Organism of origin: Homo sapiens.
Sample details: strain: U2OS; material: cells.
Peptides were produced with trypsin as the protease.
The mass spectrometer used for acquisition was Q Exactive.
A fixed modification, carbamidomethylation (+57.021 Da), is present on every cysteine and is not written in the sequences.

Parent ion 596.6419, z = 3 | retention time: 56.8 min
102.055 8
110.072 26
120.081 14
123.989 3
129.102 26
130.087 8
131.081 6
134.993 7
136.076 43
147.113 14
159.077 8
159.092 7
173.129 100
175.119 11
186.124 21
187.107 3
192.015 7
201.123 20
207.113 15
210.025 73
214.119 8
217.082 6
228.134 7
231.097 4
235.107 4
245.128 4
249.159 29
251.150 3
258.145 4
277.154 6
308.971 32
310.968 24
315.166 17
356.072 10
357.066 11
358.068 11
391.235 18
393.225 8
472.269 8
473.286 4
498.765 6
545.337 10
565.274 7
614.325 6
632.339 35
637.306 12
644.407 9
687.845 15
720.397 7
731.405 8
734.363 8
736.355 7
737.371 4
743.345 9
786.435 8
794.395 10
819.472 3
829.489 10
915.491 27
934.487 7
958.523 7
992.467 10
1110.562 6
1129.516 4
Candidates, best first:
#1 SLNVTYGGHQVPGSPFK - 0.99
Modified residues: none | Elemental formula: C81H122N22O24 | Backbone bonds with an ion: 9 of 16 | Protein: Filamin-A (FLNA, P21333)
Fragment ions:
a2	173.129
imm. Y	136.076
y6	632.339
imm. H	110.072
y1-18	129.102
NV-28 internal	186.124
b2	201.123
y3	391.235
b3	315.166
y13^2	687.845
y1	147.113
imm. F	120.081
y15^2	794.395
NV internal	214.119
y1-17	130.087
y7	731.405
LN internal	228.134
y9^2	498.765
y2-17	277.154
y6-18	614.325
y11	1110.562
y14^2	737.371
PF internal	245.128